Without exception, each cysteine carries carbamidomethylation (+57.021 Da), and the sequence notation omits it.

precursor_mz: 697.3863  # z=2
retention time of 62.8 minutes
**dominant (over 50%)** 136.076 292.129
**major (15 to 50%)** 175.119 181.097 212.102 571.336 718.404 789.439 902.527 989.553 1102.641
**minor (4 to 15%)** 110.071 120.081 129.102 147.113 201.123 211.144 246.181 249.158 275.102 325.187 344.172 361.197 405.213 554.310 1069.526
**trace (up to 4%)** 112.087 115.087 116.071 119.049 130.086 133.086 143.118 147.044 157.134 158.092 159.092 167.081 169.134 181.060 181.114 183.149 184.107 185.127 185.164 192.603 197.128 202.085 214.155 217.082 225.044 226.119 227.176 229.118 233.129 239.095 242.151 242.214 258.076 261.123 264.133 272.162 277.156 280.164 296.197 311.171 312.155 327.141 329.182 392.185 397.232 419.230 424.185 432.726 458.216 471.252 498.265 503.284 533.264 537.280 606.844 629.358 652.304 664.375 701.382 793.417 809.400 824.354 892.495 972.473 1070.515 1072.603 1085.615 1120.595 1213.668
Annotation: imm. R-17 = 112.087; imm. F = 120.081; imm. Y = 136.076; internal LA-28 = 157.134; y_1-17 = 158.092; imm. W = 159.092; y_1 = 175.119; internal PL-28 = 183.149; internal LA = 185.127; internal LS = 201.123; internal PL = 211.144; internal QL-28 = 214.155; internal QL = 242.151; a_2 = 264.133; internal SLA = 272.162; b_2-17 = 275.102; b_2 = 292.129; internal QLS-18 = 311.171; internal QLS = 329.182; y_2-17 = 344.172; y_2 = 361.197; b_3 = 405.213; internal SLAF = 419.230; y_4-17 = 554.310; y_4 = 571.336; y_10-18(2+) = 606.844; y_5-17 = 701.382; y_5 = 718.404; y_6 = 789.439; y_7 = 902.527; y_8 = 989.553; y_9-17 = 1085.615; y_9 = 1102.641; y_10-17 = 1213.668
Top candidate: YQLSLAFPLWR - 0.99
Modifications: none
Explained intensity: 64%
Bond coverage: 8 of 10
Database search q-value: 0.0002

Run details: Peptides were generated by digestion with trypsin. MS instrument: Q Exactive | fragmentation: HCD.